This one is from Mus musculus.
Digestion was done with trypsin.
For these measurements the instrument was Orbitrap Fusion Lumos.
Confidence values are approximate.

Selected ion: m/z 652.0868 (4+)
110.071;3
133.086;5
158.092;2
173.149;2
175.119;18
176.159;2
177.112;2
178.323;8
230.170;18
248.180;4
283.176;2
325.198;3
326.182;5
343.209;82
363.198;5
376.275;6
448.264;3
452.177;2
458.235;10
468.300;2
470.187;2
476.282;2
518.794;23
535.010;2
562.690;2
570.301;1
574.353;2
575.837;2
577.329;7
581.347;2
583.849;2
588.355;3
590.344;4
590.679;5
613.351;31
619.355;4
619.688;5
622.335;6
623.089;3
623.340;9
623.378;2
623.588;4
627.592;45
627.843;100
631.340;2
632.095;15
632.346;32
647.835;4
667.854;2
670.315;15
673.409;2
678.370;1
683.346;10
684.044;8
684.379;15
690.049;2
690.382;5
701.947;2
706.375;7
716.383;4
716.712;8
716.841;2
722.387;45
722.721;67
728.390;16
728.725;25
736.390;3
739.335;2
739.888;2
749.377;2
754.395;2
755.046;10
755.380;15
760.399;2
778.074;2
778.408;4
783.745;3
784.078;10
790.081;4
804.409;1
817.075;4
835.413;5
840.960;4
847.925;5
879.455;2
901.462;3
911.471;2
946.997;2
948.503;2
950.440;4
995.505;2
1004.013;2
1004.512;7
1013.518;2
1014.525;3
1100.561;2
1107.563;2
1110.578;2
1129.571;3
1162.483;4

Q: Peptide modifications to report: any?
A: Reportable modification: yes; a TMT 6/10/11-plex tag on the N-terminus, a TMT 6/10/11-plex tag on K3, a TMT 6/10/11-plex tag on K9 and phosphorylation on S10.

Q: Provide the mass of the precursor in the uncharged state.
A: Neutral mass = 4 × (m/z − 1.00728) = 2604.318 Da.

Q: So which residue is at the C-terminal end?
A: R, that is, arginine.

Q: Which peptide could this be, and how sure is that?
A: (tmt)-NGK(tmt)YDLDFK(tmt)S(ph)PDDPAR
Confidence: 99%
Lower-ranked matches: none close

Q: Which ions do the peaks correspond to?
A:
175.119,y1
343.209,y3
458.235,y4
670.315,y6
518.794,b5++
590.344,b9+++
755.046,b13+++
158.092,y1-NH3
325.198,y3-H2O
326.182,y3-NH3
739.335,y7-H3PO4
622.335,y9-H3PO4++
736.390,y11-H3PO4++
627.592,prec-H3PO4++++
647.835,prec-NH3++++
230.170,cleaved tag
590.679,b9+++ M+1
627.843,prec-H3PO4++++ M+1
755.380,b13+++ M+1

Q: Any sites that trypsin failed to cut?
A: Missed cleavages: 2; C-terminal to K3 and K9.

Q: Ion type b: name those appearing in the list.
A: b5, b9 and b13.